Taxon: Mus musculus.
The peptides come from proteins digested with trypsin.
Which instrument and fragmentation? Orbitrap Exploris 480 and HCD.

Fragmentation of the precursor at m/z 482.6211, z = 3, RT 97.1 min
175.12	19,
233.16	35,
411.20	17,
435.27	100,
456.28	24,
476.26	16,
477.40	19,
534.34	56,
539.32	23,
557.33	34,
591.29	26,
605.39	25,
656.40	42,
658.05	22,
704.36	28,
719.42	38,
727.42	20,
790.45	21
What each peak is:
175.12  y1 +R
435.27  y3 +FL
534.34  y4 +V
719.42  y6 +NA
790.45  y7 +A
456.28  b4
557.33  b5 +T
656.40  b6 +V
539.32  b5-H2O
Proposed peptide: KDIVTVANAVFLR
Estimated probability: 0.99
Other contenders: nothing close
Mods: none
Monoisotopic mass: 1444.8402 Da
Precursor mass error: +0.9 ppm
Share of listed intensity explained: 63%
Bonds covered: 7 of 12
Protein match: Glia-derived nexin (Serpine2, Q07235)
Species: Mus musculus
Observed mass: 1444.841 Da
Residues the ladder does not order: K1-V4, N8-A9, F11-L12